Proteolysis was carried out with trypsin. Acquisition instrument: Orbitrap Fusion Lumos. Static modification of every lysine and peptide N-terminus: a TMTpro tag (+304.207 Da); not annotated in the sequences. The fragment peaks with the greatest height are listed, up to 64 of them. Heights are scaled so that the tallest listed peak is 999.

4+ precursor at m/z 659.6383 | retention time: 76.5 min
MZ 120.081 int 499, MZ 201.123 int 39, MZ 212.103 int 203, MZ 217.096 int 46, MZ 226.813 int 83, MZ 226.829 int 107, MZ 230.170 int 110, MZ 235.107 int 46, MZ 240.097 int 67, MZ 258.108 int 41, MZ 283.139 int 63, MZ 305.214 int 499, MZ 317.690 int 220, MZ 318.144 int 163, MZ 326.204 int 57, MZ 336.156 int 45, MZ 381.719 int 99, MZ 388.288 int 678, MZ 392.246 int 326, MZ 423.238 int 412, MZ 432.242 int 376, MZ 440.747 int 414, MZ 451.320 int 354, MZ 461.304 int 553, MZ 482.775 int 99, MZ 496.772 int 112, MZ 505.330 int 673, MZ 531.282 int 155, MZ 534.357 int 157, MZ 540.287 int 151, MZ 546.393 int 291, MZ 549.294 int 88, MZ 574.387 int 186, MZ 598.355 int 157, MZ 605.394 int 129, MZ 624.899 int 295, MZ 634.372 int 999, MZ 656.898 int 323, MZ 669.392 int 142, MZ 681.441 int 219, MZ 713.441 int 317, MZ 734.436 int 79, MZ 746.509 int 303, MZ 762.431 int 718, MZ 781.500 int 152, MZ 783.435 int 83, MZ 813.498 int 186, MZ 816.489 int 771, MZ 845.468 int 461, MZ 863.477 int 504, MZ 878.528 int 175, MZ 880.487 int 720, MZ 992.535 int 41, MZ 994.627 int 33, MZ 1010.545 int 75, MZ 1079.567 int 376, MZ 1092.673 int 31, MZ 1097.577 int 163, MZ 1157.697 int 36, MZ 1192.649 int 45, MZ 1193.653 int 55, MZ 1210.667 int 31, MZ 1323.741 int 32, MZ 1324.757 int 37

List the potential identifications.
  SIEQTFSIIKPNAM(+15.99)K (0.99)

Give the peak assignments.
451.32 = y1 | 598.36 = y2 | 669.39 = y3 | 783.44 = y4 | 880.49 = y5 | 440.75 = y5++ | 656.90 = y6++ | 713.44 = y7++ | 813.50 = y9++ | 392.25 = b1 | 505.33 = b2 | 634.37 = b3 | 762.43 = b4 | 863.48 = b5 | 1010.55 = b6 | 1097.58 = b7 | 1210.67 = b8 | 1323.74 = b9 | 878.53 = b10++ | 534.36 = y2-CH4SO | 605.39 = y3-CH4SO | 816.49 = y5-CH4SO | 624.90 = y6-CH4SO++ | 681.44 = y7-CH4SO++ | 781.50 = y9-CH4SO++ | 845.47 = b5-H2O | 992.54 = b6-H2O | 1079.57 = b7-H2O | 1192.65 = b8-H2O | 734.44 = a4 | 201.12 = SI internal | 212.10 = PN internal | 217.10 = FS-H2O internal | 235.11 = FS internal | 240.10 = EQ-H2O internal | 258.11 = EQ internal | 283.14 = PNA internal | 318.14 = TFS-H2O internal | 336.16 = TFS internal | 546.39 = IK internal | 746.51 = SIIK internal | 120.08 = imm F | 305.21 = whole tag | 1193.65 = b8-H2O isotope

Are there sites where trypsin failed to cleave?
There are none.

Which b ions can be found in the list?
b1, b2, b3, b4, b5, b6, b7, b8, b9 and b10.

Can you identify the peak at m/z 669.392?
m/z 669.392 is due to y3, that is, the last 3 residues (AMK), charge 1+.